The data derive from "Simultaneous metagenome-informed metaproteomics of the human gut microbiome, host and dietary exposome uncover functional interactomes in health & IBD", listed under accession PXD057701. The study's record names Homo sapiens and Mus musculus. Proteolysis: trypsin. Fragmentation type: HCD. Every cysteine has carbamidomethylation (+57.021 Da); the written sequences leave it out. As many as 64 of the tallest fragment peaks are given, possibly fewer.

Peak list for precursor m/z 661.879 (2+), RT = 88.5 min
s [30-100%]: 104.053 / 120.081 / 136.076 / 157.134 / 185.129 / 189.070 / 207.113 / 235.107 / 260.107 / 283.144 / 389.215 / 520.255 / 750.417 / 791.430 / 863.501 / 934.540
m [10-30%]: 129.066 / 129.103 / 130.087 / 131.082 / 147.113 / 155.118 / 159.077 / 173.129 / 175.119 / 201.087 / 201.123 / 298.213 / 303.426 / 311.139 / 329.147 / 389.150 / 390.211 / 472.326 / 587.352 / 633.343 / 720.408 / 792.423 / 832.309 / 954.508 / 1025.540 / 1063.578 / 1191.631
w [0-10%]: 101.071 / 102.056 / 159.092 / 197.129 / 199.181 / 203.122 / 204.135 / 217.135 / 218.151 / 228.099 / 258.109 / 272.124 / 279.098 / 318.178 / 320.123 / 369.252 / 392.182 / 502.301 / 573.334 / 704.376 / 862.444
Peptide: ALLAYAFALAGNK
Posterior probability: 99%
Alternative assignments: none found
PTMs: none
Molecular formula: C63H99N15O16
Calculated monoisotopic mass: 1321.7394 Da
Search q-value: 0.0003
Protein: Pregnancy zone protein (Pzp, Q61838)
Protein positions: 1160-1172
Organism: Mus musculus
Residues the ladder does not order: A1-L2, G11-N12
Explained peaks: internal AG-CO (101.071), imm. F (120.081), internal AG (129.066), y1-H2O+ (129.103), y1-NH3+ (130.087), imm. Y (136.076), y1+ (147.113), a2+ (157.134), b2+ (185.129), internal AY-CO (207.113), internal AY (235.107), b3+ (298.213), y3+ (318.178), b4+ (369.252), y4+ (389.215), y5+ (502.301), y6+ (573.334), y7+ (720.408), b7+ (750.417), y8+ (791.430), b9+ (934.540), y9+ (954.508), y10+ (1025.540)
Probably mixed in: MGAEAIYDLLAR, charge 2, m/z 661.84; its peaks: y1+ (175.119), b2+ (189.070), b3+ (260.107), b4+ (389.150), y4+ (472.326), y5+ (587.352), y7+ (863.501), y9+ (1063.578), y11+ (1191.631)